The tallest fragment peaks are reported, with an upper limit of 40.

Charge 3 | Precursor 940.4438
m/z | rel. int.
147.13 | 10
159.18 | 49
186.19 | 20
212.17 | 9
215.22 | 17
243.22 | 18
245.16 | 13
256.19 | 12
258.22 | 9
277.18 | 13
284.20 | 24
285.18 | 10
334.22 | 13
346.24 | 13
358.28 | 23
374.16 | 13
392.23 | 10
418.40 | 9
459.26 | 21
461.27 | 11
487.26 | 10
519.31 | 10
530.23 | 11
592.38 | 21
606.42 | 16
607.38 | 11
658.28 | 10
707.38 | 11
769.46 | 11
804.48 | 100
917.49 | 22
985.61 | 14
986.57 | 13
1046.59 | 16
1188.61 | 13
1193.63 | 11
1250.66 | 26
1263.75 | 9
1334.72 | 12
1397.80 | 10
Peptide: YGKPNENTPADWLANYTDYSTSAIK
Conf.: 0.90
PTMs: none
Chemical formula: C126H183N31O43
Share of listed intensity explained: 20%
Backbone bonds with an ion: 6 of 24
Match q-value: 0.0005
Protein: H/ACA ribonucleoprotein complex subunit 4 (LOC413805, A0A7M7H2M4)
Residues: 390-414
Taxon: Apis mellifera
Precursor neutral mass: 2818.310 Da
Assigned peaks: W immonium 159.18; y2-NH3 243.22; y6 606.42; y9 985.61; y7 769.46; y5 519.31; y1 147.13; y4 418.40

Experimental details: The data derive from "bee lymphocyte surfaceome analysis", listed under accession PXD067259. The sample was taken from Apis mellifera. Experimental condition: material: hemocytes; extract: cell-surface tryptic shaving peptides. Digest: trypsin. Instrument: Orbitrap Exploris 240 (fragmentation by HCD). Fragments were measured at unit resolution, so match them within 0.5 m/z.